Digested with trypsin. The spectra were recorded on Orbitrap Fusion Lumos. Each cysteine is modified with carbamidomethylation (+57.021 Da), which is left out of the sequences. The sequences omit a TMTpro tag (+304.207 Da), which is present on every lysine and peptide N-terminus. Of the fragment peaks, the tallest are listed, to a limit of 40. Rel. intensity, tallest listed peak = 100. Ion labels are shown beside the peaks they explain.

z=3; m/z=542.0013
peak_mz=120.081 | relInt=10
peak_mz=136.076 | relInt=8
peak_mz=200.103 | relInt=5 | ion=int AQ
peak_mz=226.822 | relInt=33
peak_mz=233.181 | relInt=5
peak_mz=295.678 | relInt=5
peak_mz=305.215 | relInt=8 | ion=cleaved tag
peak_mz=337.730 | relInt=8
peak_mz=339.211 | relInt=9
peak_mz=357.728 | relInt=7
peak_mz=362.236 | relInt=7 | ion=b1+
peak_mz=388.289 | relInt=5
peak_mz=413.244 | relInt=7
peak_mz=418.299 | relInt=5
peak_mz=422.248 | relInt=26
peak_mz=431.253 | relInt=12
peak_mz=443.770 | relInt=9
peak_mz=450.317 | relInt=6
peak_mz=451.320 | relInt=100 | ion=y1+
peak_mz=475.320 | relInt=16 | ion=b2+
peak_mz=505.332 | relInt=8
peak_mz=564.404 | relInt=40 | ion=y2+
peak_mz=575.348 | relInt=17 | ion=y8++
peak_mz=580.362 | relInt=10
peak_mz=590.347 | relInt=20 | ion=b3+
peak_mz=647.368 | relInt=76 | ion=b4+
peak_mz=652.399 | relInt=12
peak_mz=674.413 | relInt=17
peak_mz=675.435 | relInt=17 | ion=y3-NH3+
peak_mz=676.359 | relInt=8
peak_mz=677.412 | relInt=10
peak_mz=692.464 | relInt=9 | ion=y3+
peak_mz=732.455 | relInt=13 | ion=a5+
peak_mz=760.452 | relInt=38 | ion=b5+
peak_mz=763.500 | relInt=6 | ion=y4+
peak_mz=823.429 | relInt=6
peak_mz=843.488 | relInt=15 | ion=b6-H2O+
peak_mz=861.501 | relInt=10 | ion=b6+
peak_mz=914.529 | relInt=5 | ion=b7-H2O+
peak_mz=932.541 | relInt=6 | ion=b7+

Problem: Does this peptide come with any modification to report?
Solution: No, none.

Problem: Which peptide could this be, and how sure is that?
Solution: GIDGLTAQLK
Confidence in the match: secure, 99%
Not ruled out: nothing close

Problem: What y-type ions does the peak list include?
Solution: y1, y2, y3, y4 and y8.